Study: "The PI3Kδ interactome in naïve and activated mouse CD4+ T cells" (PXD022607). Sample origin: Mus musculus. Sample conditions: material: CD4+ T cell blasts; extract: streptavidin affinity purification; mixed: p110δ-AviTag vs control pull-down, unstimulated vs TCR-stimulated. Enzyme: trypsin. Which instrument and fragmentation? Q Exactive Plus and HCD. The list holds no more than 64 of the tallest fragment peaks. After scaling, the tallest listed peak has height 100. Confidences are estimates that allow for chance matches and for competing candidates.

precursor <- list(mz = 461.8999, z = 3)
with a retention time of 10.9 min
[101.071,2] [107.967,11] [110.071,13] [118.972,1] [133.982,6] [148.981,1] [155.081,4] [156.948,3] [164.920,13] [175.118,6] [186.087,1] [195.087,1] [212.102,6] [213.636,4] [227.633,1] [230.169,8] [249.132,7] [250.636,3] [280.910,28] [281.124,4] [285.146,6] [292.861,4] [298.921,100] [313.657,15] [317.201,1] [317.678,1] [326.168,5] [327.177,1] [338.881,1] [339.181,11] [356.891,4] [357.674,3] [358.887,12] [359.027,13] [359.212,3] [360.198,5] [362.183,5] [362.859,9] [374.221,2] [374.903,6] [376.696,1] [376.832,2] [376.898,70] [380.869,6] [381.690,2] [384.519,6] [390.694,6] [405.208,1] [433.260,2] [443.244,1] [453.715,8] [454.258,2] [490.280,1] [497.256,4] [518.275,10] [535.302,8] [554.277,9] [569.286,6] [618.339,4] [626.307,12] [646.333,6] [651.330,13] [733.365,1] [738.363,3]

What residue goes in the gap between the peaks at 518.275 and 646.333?
Observed 128.058, residue mass 128.059, matched to glutamine (Q).

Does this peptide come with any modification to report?
Yes, it carries a TMT 6/10/11-plex tag on the N-terminus.

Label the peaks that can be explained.
175.12  y1 +R
360.20  y3 +GQ
497.26  y4 +H
249.13  y4 2+
554.28  y5 +G
651.33  y6 +P
326.17  y6 2+
738.36  y7 +S
317.20  b1 +(+229.16)-S
374.22  b2 +G
518.28  b4 +SG
646.33  b5 +Q
733.37  b6 +S
453.72  y9-NH3 2+
443.24  b3-H2O
433.26  a3
490.28  a4
618.34  a5
101.07  imm. Q
110.07  imm. H
230.17  whole tag

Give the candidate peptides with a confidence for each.
(+229.16)-SGSGQSPGHGQR (prob. 99%)

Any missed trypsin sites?
No missed cleavages.

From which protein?
Hornerin (HRNR, Q86YZ3, Homo sapiens), residues 418 to 429.

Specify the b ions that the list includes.
b1, b2, b4, b5 and b6.

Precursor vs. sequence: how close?
The m/z calculates to 461.9024, so the error is -5.4 ppm.